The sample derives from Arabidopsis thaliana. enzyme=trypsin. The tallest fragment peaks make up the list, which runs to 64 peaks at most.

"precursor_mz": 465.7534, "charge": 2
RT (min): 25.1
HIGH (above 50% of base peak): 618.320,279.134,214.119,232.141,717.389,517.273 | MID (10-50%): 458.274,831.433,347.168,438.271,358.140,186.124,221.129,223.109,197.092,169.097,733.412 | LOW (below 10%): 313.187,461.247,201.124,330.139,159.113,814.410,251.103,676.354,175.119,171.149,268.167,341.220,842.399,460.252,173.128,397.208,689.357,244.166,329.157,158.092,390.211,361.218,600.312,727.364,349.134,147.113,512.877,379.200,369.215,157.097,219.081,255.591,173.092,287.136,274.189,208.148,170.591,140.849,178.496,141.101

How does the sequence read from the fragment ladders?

Precursor record: m/z 465.7534 | charge 2+ | neutral mass 929.492 Da.

y ions: C-terminus first, starting mass water plus a proton (19.018):
y1 175.119: +156.101 = R
y2 232.141: +57.022 = G
y3 347.168: +115.027 = a mass that would fit D
y4 460.252: +113.084 = L/I
y5 517.273: +57.021 = G
y6 618.320: +101.047 = T
y7 717.389: +99.069 = V
y8 831.433: +114.044 = N
What remains between the final y ion and the whole peptide (MH+)? 99.07 = V

Series: b; read from: N-terminus; start: a proton (1.007):
b2 214.119: +213.112 = a gap that may be G + R, or N + V (this step gives no order)
b3 313.187: +99.068 = V

The steps fix VNVTGL<gap 115.027>GR, where a mass stands for residues that they leave open. I and L are not distinguished.

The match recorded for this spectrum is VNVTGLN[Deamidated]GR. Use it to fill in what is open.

N[Deamidated] accounts for the 115.027 gap (calc. 115.027).
Total: 929.493 Da calculated, 929.492 Da from the precursor.

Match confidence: high
Peak annotations:
* 158.092 = y1-NH3
* 173.128 = internal-VT-CO
* 175.119 = y1
* 186.124 = a2
* 197.092 = b2-NH3
* 201.124 = internal-VT
* 214.119 = b2
* 232.141 = y2
* 313.187 = b3
* 329.157 = y3-H2O
* 330.139 = y3-NH3
* 347.168 = y3
* 397.208 = b4-NH3
* 460.252 = y4
* 517.273 = y5
* 600.312 = y6-H2O
* 618.320 = y6
* 717.389 = y7
* 814.410 = y8-NH3
* 831.433 = y8